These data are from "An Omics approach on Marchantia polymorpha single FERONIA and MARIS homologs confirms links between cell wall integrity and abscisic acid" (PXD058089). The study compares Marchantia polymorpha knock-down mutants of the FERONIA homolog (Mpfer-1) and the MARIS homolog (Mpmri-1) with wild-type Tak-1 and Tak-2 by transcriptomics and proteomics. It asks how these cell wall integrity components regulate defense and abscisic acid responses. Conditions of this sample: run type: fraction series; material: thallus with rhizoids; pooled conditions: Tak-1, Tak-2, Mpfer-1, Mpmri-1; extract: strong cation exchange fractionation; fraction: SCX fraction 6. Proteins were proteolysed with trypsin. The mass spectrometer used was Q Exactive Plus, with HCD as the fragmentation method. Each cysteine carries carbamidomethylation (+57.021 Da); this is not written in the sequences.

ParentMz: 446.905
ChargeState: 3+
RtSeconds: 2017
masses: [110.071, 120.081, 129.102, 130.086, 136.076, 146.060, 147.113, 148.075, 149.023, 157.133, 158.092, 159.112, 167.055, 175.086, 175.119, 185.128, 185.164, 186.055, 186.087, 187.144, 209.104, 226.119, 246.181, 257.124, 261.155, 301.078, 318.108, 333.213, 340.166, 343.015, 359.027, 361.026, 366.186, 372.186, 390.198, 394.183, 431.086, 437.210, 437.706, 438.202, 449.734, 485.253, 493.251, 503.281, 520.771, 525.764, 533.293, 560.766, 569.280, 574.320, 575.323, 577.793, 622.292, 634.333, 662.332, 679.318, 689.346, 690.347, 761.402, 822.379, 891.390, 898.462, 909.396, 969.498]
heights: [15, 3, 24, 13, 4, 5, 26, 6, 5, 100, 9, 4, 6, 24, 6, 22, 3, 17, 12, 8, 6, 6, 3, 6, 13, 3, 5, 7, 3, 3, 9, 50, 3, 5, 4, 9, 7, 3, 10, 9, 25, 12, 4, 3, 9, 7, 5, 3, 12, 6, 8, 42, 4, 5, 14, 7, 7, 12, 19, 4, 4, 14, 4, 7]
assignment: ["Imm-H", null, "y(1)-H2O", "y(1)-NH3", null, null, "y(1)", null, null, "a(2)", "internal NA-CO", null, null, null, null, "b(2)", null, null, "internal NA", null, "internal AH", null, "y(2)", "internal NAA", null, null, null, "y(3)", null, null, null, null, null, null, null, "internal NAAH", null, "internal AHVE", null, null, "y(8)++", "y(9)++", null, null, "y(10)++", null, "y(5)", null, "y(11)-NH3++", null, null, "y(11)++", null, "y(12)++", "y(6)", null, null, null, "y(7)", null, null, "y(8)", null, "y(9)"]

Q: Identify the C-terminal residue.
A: Residue: lysine (K).

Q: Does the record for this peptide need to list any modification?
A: No modifications to list.

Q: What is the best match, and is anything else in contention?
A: AINAAHVEAESVK
Confidence: 99%
Also possible: none

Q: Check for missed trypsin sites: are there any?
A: No, none.